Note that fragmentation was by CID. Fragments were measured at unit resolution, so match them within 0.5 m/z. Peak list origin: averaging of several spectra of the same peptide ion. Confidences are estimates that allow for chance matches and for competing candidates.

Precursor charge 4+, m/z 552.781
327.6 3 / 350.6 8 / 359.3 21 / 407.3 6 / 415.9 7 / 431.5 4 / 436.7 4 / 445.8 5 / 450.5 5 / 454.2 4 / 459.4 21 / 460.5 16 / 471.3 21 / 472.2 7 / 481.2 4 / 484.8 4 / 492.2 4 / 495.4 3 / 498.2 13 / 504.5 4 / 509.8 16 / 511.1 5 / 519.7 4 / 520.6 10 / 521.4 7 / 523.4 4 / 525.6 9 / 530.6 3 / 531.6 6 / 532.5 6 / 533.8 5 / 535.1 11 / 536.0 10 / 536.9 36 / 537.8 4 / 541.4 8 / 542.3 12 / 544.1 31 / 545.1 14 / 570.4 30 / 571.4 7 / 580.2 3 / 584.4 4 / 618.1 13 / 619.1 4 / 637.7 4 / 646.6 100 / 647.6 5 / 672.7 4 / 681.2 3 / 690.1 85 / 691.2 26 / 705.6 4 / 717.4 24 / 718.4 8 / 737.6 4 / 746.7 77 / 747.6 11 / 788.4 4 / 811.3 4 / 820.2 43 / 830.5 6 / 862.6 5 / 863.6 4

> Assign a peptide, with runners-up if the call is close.
RDQAVM(ox)ISGESGAGKTEATKR
P(correct): 99%
Also possible: -

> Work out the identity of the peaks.
509.8 is y_10++, 618.1 is y_12++, 690.1 is y_14++, 746.7 is y_15++, 498.2 is y_15+++, 820.2 is y_16++, 471.3 is b_4, 570.4 is b_5, 717.4 is b_6, 359.3 is b_6++, 830.5 is b_7, 459.4 is b_8++, 542.3 is a_5, 646.6 is y_13++ or y_19+++, 472.2 is b_4 iso1, 571.4 is b_5 iso1, 718.4 is b_6 iso1

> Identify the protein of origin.
Unconventional myosin-Ic (Myo1c, Q63355), residues 113 to 133.

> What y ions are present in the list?
y10, y12, y14, y15 and y16.